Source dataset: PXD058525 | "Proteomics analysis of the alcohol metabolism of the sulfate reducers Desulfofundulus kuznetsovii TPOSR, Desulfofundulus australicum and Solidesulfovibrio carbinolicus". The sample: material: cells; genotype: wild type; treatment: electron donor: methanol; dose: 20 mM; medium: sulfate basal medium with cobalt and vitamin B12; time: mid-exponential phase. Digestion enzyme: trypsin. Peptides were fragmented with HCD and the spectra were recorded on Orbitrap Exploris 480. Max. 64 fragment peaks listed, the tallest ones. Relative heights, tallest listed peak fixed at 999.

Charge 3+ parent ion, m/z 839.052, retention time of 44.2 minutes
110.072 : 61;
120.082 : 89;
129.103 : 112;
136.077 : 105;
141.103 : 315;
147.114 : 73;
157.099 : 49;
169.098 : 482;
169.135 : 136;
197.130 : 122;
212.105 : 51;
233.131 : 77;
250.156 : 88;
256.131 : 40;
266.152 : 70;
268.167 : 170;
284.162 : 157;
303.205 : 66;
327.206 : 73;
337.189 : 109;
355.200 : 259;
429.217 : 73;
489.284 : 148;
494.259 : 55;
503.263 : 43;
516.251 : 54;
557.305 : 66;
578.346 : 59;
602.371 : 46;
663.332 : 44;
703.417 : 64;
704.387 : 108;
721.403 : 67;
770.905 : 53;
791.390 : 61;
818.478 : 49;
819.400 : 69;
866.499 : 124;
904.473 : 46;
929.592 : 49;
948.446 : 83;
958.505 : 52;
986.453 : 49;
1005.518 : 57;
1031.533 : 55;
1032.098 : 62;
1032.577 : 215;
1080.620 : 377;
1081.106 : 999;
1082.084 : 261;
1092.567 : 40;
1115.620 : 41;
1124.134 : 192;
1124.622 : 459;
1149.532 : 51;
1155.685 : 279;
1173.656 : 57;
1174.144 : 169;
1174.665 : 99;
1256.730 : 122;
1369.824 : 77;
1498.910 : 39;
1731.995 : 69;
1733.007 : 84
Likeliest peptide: LGHGPDFDFYMSSLEDFPGEVR (60%)
Neutral mass: 2514.134 Da
Peak assignments:
ion	m/z
H immonium	110.072
F immonium	120.082
Y immonium	136.077
y5	557.305
y7	819.400
y8	948.446
b9	986.453
Probable co-eluting peptide: APVSPPAYPHQLTPELLTLWGVK, 3+, precursor 838.80. Ions: y1 147.114, b2 169.098, b3 268.167, y3 303.205, b4 355.200, y4 489.284, y6 703.417, y11 1256.730